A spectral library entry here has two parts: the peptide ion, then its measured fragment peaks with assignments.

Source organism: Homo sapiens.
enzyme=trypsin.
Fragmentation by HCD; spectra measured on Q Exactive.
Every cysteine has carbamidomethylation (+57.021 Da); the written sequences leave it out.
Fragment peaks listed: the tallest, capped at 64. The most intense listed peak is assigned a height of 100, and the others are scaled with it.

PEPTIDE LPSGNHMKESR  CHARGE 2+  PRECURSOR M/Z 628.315
peak 1155.499 2.1; peak 1142.533 5.1 y10; peak 1045.484 16.7 y9;
peak 1042.416 80.4; peak 1025.391 5.8; peak 1024.406 15.1;
peak 994.474 2.3 b9; peak 976.465 2.3 b9-18; peak 958.453 6.9 y8;
peak 913.374 46.5; peak 901.427 2.9 y7; peak 896.349 4.4;
peak 871.495 2.1; peak 798.347 22.9; peak 787.387 6.4 y6;
peak 781.321 8.1; peak 670.289 17.5; peak 650.328 7.4 y5;
peak 619.765 1.8; peak 619.310 9.1 p-18^2; peak 578.254 8.1;
peak 571.771 59.8 y10^2; peak 563.260 8.5 y10-17^2; peak 562.767 4.8 y10-18^2;
peak 555.262 15.1; peak 553.762 2.2; peak 523.246 9.4 y9^2;
peak 521.711 11.7; peak 519.288 5.5 y4; peak 514.733 3.7 y9-17^2;
peak 514.240 3.6 y9-18^2; peak 513.198 2.7; peak 512.707 13.5;
peak 504.194 5.9; peak 479.729 4.9 y8^2; peak 459.207 2.5;
peak 457.191 5.7; peak 399.677 3.1; peak 394.197 2.8 y6^2;
peak 391.193 3.4 y3; peak 391.164 4.5; peak 358.160 2.1;
peak 344.181 3.5; peak 312.178 15.6; peak 272.171 43.2;
peak 262.151 13.6 y2; peak 255.144 1.3; peak 244.165 3.7;
peak 243.134 2.4; peak 227.066 2.2; peak 215.139 33.4;
peak 211.144 3.3 b2; peak 208.946 2.3; peak 197.128 2.2;
peak 187.144 100.0; peak 183.149 5.7 a2; peak 175.119 18.5 y1;
peak 143.118 3.4; peak 142.123 1.3; peak 129.102 7.1;
peak 115.822 3.3; peak 110.072 3.9 immonium H; peak 102.055 3.2 immonium E;
peak 101.071 5.7
Match probability: 0.99

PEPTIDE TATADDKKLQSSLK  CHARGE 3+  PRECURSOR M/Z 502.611
peak 1187.622 2.7; peak 1161.645 5.7 y10; peak 1046.622 3.9 y9;
peak 1015.540 3.6; peak 931.593 6.8 y8; peak 803.497 17.9 y7;
peak 785.488 2.9 y7-18; peak 772.420 2.6; peak 702.887 19.0 y13^2;
peak 693.882 8.0 y13-18^2; peak 688.344 3.1; peak 687.335 2.9;
peak 675.402 18.3 y6; peak 667.368 82.5 y12^2; peak 659.329 2.6;
peak 658.363 10.4 y12-18^2; peak 649.854 2.5; peak 645.301 12.5;
peak 616.845 27.1 y11^2; peak 607.838 3.1 y11-18^2; peak 581.326 21.8 y10^2;
peak 580.318 3.4; peak 572.816 2.4 y10-17^2; peak 562.320 9.1 y5;
peak 545.291 3.3 y5-17; peak 544.310 2.8 y5-18; peak 523.813 14.3 y9^2;
peak 496.607 6.7 p-18^3; peak 485.308 3.5 internal DKKL; peak 484.324 3.4;
peak 476.254 3.8; peak 466.300 14.8 y8^2; peak 462.924 3.8;
peak 461.217 4.6; peak 448.577 3.4; peak 445.248 6.6 y12^3;
peak 439.245 6.2; peak 434.261 8.8 y4; peak 403.145 5.9 internal TADD;
peak 402.252 2.6 y7^2; peak 347.229 3.4 y3; peak 288.118 4.4 internal TAD;
peak 274.140 3.1 b3; peak 271.176 4.4; peak 260.197 4.8 y2;
peak 260.124 5.6; peak 256.129 3.9 b3-18; peak 244.129 4.0 internal DK;
peak 242.113 6.7; peak 226.118 4.1; peak 185.092 2.5;
peak 175.119 8.3; peak 173.092 50.3 b2; peak 171.076 3.1;
peak 155.081 3.9 b2-18; peak 147.113 18.8 y1; peak 145.097 100.0 a2;
peak 140.070 2.9; peak 136.076 11.8; peak 130.086 12.5 y1-17;
peak 129.102 37.1 y1-18; peak 127.087 3.7; peak 102.055 3.6;
peak 101.071 15.8 immonium Q
Match probability: 0.99

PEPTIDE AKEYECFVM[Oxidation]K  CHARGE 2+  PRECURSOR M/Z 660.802
peak 1121.462 23.0 y8; peak 1103.451 4.3 y8-18; peak 1057.463 30.2 y8-64;
peak 1039.451 6.4; peak 1027.453 5.6 b8; peak 999.460 2.8 a8;
peak 992.419 17.6 y7; peak 935.417 3.6; peak 928.422 18.7 y7-64;
peak 829.357 8.2 y6; peak 828.317 3.3; peak 765.359 7.3 y6-64;
peak 700.316 8.5 y5; peak 699.279 2.6; peak 643.339 10.6;
peak 642.349 6.0; peak 636.316 6.4 y5-64; peak 628.801 12.4 p-64^2;
peak 625.281 6.2 y9^2; peak 593.283 7.2 y9-64^2; peak 563.301 4.3;
peak 540.284 4.3 y4; peak 514.250 8.8; peak 492.243 2.6 b4;
peak 486.255 4.1; peak 476.272 4.3; peak 473.232 2.7;
peak 456.206 2.5; peak 455.227 2.5; peak 407.173 2.8 internal CFV;
peak 393.216 4.7 y3; peak 389.238 2.8; peak 385.208 5.5;
peak 385.088 6.5; peak 367.198 5.2; peak 357.213 4.9;
peak 345.175 7.3; peak 344.171 6.4; peak 329.216 3.4 y3-64;
peak 329.182 14.7 b3; peak 311.171 6.1 b3-18; peak 299.171 6.1;
peak 294.148 18.5 y2; peak 286.139 7.3; peak 276.155 4.9;
peak 276.137 2.9 y2-18; peak 272.124 6.2; peak 258.144 3.3;
peak 254.113 4.3; peak 247.108 3.0; peak 240.134 4.7;
peak 230.150 6.4 y2-64; peak 200.139 24.6 b2; peak 195.113 3.4;
peak 183.113 4.5 b2-17; peak 175.119 11.5; peak 165.094 4.6;
peak 165.085 5.5; peak 158.092 3.5; peak 155.118 3.9;
peak 147.113 8.5 y1; peak 130.086 4.4 y1-17; peak 129.102 100.0 y1-18;
peak 101.071 3.5
Match probability: 0.99